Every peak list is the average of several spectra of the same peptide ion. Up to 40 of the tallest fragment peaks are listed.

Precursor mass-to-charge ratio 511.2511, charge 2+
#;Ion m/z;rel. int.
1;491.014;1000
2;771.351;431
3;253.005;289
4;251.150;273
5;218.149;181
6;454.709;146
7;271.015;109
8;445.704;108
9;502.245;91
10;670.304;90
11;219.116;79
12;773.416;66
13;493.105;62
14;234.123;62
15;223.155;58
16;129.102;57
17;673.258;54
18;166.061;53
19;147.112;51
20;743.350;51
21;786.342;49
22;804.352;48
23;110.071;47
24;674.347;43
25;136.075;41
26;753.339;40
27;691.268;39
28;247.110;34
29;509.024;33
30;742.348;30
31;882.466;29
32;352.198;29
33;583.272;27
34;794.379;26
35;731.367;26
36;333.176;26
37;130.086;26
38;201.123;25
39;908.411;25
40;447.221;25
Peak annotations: 110.071 (imm(H)), 129.102 (y1-H2O), 130.086 (y1-NH3), 136.075 (imm(Y)), 147.112 (y1), 201.123 (y2-NH3), 218.149 (y2), 223.155 (a2), 251.150 (b2), 333.176 (y3), 352.198 (b3), 445.704 (y8-H2O++), 454.709 (y8++), 502.245 (precursor-H2O++), 583.272 (y5), 670.304 (y6), 753.339 (y7-H2O), 771.351 (y7), 786.342 (b7-H2O), 804.352 (b7), 908.411 (y8)
Proposed sequence: LHTSSYDAK, confident
Modifications: none | Formula: C44H68N12O16 | Calculated monoisotopic mass: 1020.4876 Da | Matched intensity: 47% | From protein: Protein-arginine deiminase type-3 (PADI3, Q9ULW8) | Order not shown by the fragments: S5-Y6

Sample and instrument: The origin of the sample is Homo sapiens. Precursor fragmentation: HCD.